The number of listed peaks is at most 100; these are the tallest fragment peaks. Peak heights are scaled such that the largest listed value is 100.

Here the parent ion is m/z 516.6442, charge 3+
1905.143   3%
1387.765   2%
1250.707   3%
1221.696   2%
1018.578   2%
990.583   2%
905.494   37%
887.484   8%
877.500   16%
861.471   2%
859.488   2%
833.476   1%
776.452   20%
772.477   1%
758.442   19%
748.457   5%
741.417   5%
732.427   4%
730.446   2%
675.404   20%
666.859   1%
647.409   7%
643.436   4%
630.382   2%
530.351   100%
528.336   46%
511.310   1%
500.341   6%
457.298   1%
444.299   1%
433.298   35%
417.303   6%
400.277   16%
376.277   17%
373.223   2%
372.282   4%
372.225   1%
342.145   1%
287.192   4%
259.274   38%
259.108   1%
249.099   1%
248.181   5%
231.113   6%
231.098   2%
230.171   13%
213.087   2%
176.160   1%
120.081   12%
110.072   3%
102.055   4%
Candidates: {"(+229.16)-GLQFTELPGK(+229.16)": "99%"}
Calculated mass: 1546.9125 Da | Explained intensity: 81% | Backbone bonds with an ion: 9 of 9 | Organism: Bacillus subtilis | Stretches of unproven order: none
Marked peaks: 102.06 [immonium E] | 120.08 [immonium F] | 213.09 [int. TE-18] | 230.17 [intact tag] | 231.10 [int. TE] | 287.19 [b1] | 372.28 [a2] | 376.28 [y1] | 400.28 [b2] | 433.30 [y2] | 500.34 [a3] | 511.31 [b3-17] | 528.34 [b3] | 530.35 [y3] | 643.44 [y4] | 647.41 [a4] | 675.40 [b4] | 748.46 [a5] | 758.44 [b5-18] | 772.48 [y5] | 776.45 [b5] | 877.50 [a6] | 887.48 [b6-18] | 905.49 [b6] | 990.58 [a7] | 1018.58 [b7]

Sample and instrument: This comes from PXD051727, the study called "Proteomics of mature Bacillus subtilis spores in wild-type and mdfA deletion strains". In terms of species, the sample is from Bacillus subtilis PY79. The sample: strain: PY79; material: mature spores; extract: high pH reversed-phase peptide fraction; fraction: 6. Proteolysis: trypsin. MS/MS acquired on Orbitrap Fusion.